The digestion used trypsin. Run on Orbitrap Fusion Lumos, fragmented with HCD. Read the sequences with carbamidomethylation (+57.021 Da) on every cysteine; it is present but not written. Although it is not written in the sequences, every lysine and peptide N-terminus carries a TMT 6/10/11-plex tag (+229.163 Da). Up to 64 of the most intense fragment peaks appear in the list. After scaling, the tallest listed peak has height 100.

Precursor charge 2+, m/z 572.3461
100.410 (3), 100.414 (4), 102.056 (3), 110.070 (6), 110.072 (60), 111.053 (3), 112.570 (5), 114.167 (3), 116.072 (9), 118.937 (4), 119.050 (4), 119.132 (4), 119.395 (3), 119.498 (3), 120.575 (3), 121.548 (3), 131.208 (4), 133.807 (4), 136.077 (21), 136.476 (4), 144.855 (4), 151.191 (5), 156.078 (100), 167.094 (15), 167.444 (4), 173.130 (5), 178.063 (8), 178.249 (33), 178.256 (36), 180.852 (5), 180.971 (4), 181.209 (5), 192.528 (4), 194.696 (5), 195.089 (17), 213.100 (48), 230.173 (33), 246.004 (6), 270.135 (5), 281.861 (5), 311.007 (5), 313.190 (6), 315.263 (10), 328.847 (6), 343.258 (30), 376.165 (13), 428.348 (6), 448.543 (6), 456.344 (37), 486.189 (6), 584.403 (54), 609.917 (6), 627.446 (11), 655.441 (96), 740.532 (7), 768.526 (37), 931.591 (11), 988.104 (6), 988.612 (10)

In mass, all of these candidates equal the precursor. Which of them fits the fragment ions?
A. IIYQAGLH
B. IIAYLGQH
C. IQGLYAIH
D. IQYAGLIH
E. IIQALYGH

The answer is E, IIQALYGH.

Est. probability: 99%
Annotation: y1 156.078, y2 213.100, y3 376.165, b1 343.258, b2 456.344, b3 584.403, b4 655.441, b5 768.526, b6 931.591, b7 988.612, y2-H2O 195.089, a1 315.263, a2 428.348, a4 627.446, a5 740.532, int(IQA) 313.190, immonium H 110.072, immonium Y 136.077, intact tag 230.173